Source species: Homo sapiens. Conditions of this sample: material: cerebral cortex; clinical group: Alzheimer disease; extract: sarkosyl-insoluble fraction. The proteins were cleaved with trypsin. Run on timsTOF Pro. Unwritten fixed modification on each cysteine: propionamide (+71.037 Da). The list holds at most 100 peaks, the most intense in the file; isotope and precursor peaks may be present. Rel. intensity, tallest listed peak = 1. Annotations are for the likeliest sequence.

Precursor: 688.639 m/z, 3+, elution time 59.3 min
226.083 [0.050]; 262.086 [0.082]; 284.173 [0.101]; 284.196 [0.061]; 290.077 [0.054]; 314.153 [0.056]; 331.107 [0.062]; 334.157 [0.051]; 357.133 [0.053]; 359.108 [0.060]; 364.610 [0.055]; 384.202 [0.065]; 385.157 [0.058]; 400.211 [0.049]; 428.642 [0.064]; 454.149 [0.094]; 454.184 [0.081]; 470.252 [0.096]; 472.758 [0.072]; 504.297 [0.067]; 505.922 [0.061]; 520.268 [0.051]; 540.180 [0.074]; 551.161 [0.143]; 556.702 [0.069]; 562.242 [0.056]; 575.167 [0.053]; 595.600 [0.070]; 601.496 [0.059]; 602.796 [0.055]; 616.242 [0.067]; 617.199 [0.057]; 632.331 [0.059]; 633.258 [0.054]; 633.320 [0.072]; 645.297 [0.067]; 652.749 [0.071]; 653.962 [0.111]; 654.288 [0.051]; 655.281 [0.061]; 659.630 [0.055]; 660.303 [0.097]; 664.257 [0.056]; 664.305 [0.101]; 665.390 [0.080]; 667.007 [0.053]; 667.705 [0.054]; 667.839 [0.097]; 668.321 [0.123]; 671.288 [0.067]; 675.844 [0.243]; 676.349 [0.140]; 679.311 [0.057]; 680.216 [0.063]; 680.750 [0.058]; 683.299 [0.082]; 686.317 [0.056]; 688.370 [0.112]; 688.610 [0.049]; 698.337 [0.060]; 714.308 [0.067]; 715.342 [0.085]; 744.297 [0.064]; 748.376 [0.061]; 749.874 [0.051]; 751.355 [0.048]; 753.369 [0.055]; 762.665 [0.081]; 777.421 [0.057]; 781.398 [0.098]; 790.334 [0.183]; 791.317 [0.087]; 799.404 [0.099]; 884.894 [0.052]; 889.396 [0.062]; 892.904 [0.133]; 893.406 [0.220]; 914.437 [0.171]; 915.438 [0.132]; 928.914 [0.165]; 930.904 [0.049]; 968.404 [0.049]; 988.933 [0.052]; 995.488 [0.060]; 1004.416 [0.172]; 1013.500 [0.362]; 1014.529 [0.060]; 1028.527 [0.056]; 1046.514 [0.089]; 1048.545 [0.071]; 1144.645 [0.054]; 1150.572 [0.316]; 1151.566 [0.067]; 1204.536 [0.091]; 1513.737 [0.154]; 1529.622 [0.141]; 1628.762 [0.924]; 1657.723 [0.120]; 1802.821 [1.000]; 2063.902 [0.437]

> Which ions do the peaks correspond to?
ion	m/z
y2	284.173
y3	470.252
y5	686.317
y6	799.404
y6++	400.211
y7	914.437
y8	1013.500
y9	1150.572
y10++	632.331
y11++	675.844
y12	1513.737
y13	1628.762
y14	1802.821
y15++	988.933
y15+++	659.630
b2	262.086
b4	551.161
b10++	633.258
y5-H2O	668.321
y6-H2O	781.398
y8-H2O	995.488
y12-H2O++	748.376
y14-H2O++	892.904
y14-NH3++	893.406
precursor	2063.902
internal CDYS	540.180
y11++ M+1	676.349
y7 M+1	915.438
y9 M+1	1151.566

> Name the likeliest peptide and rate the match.
SCCDYSLHVDISEWHK 99%